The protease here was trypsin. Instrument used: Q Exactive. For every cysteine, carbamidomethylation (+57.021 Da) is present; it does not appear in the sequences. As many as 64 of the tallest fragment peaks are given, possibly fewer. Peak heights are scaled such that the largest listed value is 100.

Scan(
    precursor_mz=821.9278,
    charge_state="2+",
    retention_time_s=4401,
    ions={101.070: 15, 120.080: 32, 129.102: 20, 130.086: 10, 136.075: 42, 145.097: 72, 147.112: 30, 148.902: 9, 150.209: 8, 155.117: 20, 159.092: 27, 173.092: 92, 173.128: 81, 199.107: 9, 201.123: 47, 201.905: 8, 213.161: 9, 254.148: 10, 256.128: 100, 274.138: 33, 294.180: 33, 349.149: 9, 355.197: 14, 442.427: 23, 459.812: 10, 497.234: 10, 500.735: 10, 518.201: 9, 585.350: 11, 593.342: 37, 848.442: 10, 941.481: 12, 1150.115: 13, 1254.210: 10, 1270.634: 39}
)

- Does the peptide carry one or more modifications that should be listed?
  Negative.

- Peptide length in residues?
  A total of 14 residues.

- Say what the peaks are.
  147.112: y1
294.180: y2
593.342: y4
941.481: y7
1270.634: y10
173.092: b2
274.138: b3
129.102: y1-H2O
130.086: y1-NH3
256.128: b3-H2O
355.197: b4-H2O
145.097: a2
173.128: int(TV-CO)
201.123: int(TV)
349.149: int(NAY)
120.080: immonium F
136.075: immonium Y
159.092: immonium W

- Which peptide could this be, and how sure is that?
  1. TATVSLENAYWLFK | confident, 99%